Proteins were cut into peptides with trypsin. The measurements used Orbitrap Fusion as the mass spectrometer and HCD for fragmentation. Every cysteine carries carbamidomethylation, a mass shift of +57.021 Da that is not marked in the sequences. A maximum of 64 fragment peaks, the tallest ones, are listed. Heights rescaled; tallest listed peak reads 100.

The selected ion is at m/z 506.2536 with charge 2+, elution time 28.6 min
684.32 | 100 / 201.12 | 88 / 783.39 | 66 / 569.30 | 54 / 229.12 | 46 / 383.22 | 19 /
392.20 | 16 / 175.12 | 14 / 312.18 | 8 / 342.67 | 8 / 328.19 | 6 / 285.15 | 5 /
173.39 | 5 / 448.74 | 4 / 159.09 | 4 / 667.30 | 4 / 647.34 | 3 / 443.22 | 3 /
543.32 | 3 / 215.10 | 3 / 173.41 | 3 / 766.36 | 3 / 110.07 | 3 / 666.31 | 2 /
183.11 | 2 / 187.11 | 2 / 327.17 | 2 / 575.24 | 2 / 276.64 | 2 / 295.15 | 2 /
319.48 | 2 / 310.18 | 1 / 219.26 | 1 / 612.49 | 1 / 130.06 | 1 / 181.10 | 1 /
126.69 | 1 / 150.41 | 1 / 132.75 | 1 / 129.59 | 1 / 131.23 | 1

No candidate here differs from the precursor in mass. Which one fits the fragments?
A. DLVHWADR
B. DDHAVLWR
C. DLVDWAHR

Answer: C
Matched b and y ions: 8 for A, 2 for B and 13 for C.

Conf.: secure, 99%
Fragment matches: y5 684.32; a2 201.12; y6 783.39; y4 569.30; b2 229.12; y3 383.22; y6^2+ 392.20; y1 175.12; y2 312.18; y5^2+ 342.67; b3 328.19; y4^2+ 285.15; y7^2+ 448.74; imm. W 159.09; y5-NH3 667.30; b4 443.22; int. VD 215.10; y6-NH3 766.36; imm. H 110.07; y5-H2O 666.31; int. VD-CO 187.11; y4-NH3^2+ 276.64; y2-NH3 295.15; b3-H2O 310.18